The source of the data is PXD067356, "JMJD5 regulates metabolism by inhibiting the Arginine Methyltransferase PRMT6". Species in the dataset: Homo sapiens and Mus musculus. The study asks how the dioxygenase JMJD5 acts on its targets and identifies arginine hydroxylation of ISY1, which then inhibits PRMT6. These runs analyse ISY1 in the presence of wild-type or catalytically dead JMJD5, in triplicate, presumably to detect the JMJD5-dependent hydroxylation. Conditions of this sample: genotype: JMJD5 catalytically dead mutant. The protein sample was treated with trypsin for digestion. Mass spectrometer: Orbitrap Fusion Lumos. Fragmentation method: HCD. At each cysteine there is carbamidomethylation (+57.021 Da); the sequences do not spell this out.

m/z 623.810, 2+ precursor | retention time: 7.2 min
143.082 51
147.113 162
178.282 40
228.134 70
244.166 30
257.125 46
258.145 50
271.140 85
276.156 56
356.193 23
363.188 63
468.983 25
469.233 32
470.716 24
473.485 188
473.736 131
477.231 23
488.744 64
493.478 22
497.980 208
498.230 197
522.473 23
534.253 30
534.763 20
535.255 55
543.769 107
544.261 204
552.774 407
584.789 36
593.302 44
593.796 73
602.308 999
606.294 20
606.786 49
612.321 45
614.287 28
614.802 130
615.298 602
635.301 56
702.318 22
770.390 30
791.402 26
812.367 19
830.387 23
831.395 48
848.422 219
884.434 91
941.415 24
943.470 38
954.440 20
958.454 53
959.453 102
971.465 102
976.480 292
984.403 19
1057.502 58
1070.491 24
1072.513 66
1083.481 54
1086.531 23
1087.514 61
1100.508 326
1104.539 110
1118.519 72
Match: (+43.01)-VQQGRTGNSEK [90%]
Molecular formula: C48H83N19O20
Calculated mass: 1245.6062 Da
Neutral mass: 1245.605 Da
Marked peaks:
143.082  b1
147.113  y1
257.125  internal-QQ
258.145  y2-H2O
271.140  b2
276.156  y2
363.188  y3
477.231  y4
488.744  y9++
534.253  y5
543.769  y10-H2O++
544.261  y10-NH3++
552.774  y10++
612.321  b5
614.802  prec-H2O++
615.298  prec-NH3++
635.301  y6
770.390  b7
791.402  y7
831.395  y8-NH3
848.422  y8
884.434  b8
943.470  a9
954.440  b9-NH3
959.453  y9-NH3
971.465  b9
976.480  y9
1072.513  a10
1083.481  b10-NH3
1086.531  y10-H2O
1087.514  y10-NH3
1100.508  b10
1104.539  y10